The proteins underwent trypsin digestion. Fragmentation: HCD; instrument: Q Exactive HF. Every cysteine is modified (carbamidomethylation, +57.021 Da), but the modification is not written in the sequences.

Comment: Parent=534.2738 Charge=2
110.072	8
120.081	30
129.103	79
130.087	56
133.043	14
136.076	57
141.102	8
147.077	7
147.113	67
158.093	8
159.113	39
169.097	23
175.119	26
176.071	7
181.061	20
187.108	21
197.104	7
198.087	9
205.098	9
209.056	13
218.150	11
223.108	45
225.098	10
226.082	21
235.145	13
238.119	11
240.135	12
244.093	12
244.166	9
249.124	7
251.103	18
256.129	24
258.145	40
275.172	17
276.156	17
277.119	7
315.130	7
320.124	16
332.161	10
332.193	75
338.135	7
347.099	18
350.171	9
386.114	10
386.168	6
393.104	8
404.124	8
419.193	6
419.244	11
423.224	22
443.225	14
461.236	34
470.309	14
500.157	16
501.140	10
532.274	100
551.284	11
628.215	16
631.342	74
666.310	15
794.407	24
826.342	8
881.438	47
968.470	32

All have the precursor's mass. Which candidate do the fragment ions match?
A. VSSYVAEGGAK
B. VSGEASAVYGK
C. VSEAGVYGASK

A: VSSYVAEGGAK.

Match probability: 99%
Fragment ions:
* 532.27 = y6
* 129.10 = y1-H2O
* 332.19 = y4
* 631.34 = y7
* 147.11 = y1
* 136.08 = immonium Y
* 130.09 = y1-NH3
* 881.44 = y9
* 223.11 = SY-CO internal
* 258.15 = y3-NH3
* 159.11 = a2
* 461.24 = y5
* 968.47 = y10
* 256.13 = b3-H2O
* 794.41 = y8
* 169.10 = b2-H2O
* 226.08 = EGG-H2O internal
* 187.11 = b2
* 251.10 = SY internal
* 275.17 = y3
* 320.12 = SSY-H2O internal
* 443.23 = y5-H2O
* 244.09 = EGG internal
* 218.15 = y2
* 332.16 = SYV-H2O internal
* 350.17 = SYV internal
* 338.14 = SSY internal
* 315.13 = AEGG internal
* 419.19 = b4-H2O